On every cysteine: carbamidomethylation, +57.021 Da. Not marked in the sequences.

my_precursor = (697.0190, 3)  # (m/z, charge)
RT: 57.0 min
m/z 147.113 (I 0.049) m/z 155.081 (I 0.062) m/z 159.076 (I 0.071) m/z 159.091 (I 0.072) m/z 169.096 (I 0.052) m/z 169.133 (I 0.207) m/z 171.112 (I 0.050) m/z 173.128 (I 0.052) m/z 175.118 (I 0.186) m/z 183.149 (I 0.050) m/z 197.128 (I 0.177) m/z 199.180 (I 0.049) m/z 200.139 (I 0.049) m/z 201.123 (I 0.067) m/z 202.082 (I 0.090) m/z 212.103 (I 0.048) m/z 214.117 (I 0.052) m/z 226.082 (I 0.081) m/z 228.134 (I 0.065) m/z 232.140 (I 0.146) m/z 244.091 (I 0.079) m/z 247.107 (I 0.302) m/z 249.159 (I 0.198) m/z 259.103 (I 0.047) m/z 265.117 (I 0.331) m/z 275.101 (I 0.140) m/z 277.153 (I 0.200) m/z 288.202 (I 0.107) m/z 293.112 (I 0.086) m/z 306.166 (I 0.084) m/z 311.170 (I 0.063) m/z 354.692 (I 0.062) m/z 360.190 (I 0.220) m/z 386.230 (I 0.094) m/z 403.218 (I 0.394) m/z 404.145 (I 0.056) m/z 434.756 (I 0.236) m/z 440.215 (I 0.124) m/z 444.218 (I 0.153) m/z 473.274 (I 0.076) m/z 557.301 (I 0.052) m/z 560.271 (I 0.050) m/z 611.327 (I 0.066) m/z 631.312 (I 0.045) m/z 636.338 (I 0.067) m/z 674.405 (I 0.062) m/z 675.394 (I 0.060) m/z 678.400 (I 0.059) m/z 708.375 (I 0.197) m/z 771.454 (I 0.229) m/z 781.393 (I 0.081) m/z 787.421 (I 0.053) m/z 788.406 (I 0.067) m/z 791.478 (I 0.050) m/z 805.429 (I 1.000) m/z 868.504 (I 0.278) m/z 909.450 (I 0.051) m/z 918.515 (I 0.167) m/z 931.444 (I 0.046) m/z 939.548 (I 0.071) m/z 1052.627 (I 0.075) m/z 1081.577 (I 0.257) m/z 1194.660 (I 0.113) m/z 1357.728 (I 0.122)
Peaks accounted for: y1 (175.118), y2 (288.202), y5 (611.327), y5^2 (306.166), y6 (708.375), y6^2 (354.692), y7 (805.429), y7^2 (403.218), y8 (918.515), y9 (1081.577), y10 (1194.660), y11 (1357.728), b2 (293.112), y7-H2O (787.421), y7-NH3 (788.406), b2-H2O (275.101), b3-H2O (404.145), a2 (265.117), int PV-CO (169.133), int PV (197.128), int NP (212.103), int EN-H2O (226.082), int EN (244.091), int YI-CO (249.159), int YI (277.153), int NPV (311.170), int PVY (360.190), int YIY (440.215), int PVYI (473.274), int PVYIY (636.338)
Shortlist:
#1 EYENPVYIYLPPHGELR [0.99]
PTMs: none
Share of listed intensity explained: 63%
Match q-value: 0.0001
Organism: Phaeodactylum tricornutum
Precursor neutral mass: 2088.035 Da
Order not fixed by the main ion series: E1-Y2, E3-V6, H13-E15

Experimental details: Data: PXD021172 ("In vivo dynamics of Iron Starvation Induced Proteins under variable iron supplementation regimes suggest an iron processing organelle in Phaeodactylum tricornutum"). Source organism: Phaeodactylum tricornutum. Recorded for this sample: material: cells. enzyme=trypsin. Instrument | Q Exactive Plus.